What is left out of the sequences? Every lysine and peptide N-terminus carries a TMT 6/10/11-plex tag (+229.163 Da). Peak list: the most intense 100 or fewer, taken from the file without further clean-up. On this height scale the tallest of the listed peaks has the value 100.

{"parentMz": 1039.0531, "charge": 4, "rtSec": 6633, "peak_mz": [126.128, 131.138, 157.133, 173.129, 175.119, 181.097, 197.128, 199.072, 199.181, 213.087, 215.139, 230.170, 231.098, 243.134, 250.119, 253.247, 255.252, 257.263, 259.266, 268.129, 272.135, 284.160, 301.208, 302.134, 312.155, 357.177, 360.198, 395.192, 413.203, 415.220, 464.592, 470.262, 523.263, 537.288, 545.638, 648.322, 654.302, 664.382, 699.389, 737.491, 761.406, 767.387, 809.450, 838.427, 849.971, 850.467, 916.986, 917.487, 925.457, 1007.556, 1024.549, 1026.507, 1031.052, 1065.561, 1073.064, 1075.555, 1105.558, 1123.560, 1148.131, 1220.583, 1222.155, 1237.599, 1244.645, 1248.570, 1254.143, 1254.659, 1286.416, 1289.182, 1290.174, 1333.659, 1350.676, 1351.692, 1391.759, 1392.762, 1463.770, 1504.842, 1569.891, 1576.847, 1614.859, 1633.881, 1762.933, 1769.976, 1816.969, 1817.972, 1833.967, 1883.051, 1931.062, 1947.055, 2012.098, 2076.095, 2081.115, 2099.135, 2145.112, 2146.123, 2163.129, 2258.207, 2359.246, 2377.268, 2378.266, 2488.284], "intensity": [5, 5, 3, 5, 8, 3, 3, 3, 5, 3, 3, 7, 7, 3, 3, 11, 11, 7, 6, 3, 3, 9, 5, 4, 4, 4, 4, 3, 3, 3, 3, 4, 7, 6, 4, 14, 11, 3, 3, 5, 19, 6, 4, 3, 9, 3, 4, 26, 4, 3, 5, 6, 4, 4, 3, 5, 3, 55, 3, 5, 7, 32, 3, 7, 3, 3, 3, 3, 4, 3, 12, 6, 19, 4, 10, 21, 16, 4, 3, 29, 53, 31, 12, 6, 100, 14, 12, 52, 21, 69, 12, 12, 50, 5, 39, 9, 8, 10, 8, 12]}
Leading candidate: AM(+15.99)EAISEGKLEEAIESLTEAIILNPTSAIMYANR
Confidence: 99%
Mods: oxidation on M2 | Calculated monoisotopic mass: 4152.1740 Da | Error: +2.2 ppm | Protein: STI1 domain-containing protein (KIW84_042089, A0A9D4XES0) | Residues: 121-154 | Taxon: Pisum sativum | Measured neutral mass: 4152.183 Da | Residues whose order the peaks leave open: M2-A4, S6-K9, L17-T18, E19-A20, A32-N33
Peaks accounted for:
| m/z | ion |
|---|---|
| 1833.967 | b(13) |
| 2076.095 | b(15) |
| 1123.560 | y(10) |
| 1762.933 | b(12) |
| 1947.055 | b(14) |
| 2145.112 | b(16)-18 |
| 2163.129 | b(16) |
| 1237.599 | y(11) |
| 1769.976 | b(13)-64 |
| 1633.881 | b(11) |
| 917.487 | b(13)(2+) |
| 1504.842 | b(10) |
| 2012.098 | b(15)-64 |
| 1391.759 | b(9) |
| 761.406 | b(5) |
| 1569.891 | b(11)-64 |
| 648.322 | b(4) |
| 1883.051 | b(14)-64 |
| 1350.676 | y(12) |
| 2488.284 | b(19)-18 |
| 2099.135 | b(16)-64 |
| 654.302 | y(5) |
| 1463.770 | y(13) |
| 2377.268 | b(18) |
| 2258.207 | b(17)-18 |
| 175.119 | y(1) |
| 2359.246 | b(18)-18 |
| 2378.266 | b(18) 13C |
| 230.170 | intact tag |
| 231.098 | internal TE |
| 523.263 | y(4) |
| 1026.507 | y(9) |
| 767.387 | y(6) |
| 301.208 | b(1) |
| 1220.583 | y(11)-17 |
| 126.128 | tag reporter |
| 131.138 | tag reporter |
| 2146.123 | b(16)-18 13C |
| 357.177 | internal PTSA |
| 302.134 | internal TEA |
| 360.198 | y(3) |
| 1392.762 | b(9) 13C |
| 1576.847 | y(14) |
| 925.457 | y(8) |
| 470.262 | internal PTSAI |
| 197.128 | internal LT-18 |
| 215.139 | internal LT |
| 1073.064 | b(16)-18(2+) |
| 1333.659 | y(12)-17 |
| 243.134 | internal LE |
| 272.135 | y(2)-17 |
| 1244.645 | b(19)-18(2+) |
| 1289.182 | b(20)(2+) |
| 1614.859 | b(26)(2+) |
| 838.427 | y(7) |
| 213.087 | internal TE-18 |
| 415.220 | internal LTEA |

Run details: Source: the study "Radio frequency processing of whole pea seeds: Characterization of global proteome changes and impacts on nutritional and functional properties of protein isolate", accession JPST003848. The material is from Lathyrus oleraceus subsp. oleraceus. Recorded for this sample: material: seed protein isolate. The peptides result from digestion with trypsin. Mass spectrometer used: Q Exactive.